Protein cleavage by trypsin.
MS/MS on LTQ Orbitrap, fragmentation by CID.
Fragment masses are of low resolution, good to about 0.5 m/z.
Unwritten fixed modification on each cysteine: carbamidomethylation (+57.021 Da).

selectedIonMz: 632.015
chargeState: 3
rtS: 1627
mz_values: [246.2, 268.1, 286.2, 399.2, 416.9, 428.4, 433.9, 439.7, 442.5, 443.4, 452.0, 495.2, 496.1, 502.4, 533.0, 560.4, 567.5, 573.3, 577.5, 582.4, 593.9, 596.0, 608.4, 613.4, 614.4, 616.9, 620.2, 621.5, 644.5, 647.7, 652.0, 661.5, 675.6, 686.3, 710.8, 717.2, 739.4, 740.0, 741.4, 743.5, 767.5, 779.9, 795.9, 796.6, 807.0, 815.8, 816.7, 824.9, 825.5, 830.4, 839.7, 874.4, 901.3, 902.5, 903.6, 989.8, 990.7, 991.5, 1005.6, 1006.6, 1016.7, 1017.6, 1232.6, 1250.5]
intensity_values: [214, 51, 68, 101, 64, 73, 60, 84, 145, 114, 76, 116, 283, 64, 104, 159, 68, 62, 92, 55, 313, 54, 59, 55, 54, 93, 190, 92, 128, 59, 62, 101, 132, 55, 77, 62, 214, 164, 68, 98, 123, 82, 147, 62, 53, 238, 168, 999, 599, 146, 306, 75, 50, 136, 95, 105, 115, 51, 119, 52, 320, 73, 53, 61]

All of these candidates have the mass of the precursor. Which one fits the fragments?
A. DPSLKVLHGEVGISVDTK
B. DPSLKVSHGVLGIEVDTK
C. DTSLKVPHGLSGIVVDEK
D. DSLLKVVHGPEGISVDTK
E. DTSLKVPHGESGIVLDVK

DTSLKVPHGESGIVLDVK, listed as E.

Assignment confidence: near certain, 99%
Peak assignments: 246.2 [y2], 286.2 [b3-H2O], 399.2 [b4-H2O], 439.7 [b8²⁺], 533.0 [b10²⁺], 560.4 [y16³⁺], 573.3 [y5], 577.5 [y11²⁺], 593.9 [y17³⁺], 596.0 [b12-H2O²⁺], 616.9 [y12-H2O²⁺], 644.5 [b6], 661.5 [b13²⁺], 675.6 [y13²⁺], 686.3 [y6], 739.4 [y14²⁺], 741.4 [b7], 743.5 [y7], 767.5 [b15²⁺], 795.9 [y15²⁺], 824.9 [b16²⁺], 830.4 [y8], 839.7 [y16²⁺], 1016.7 [y10], 1017.6 [y10 iso1]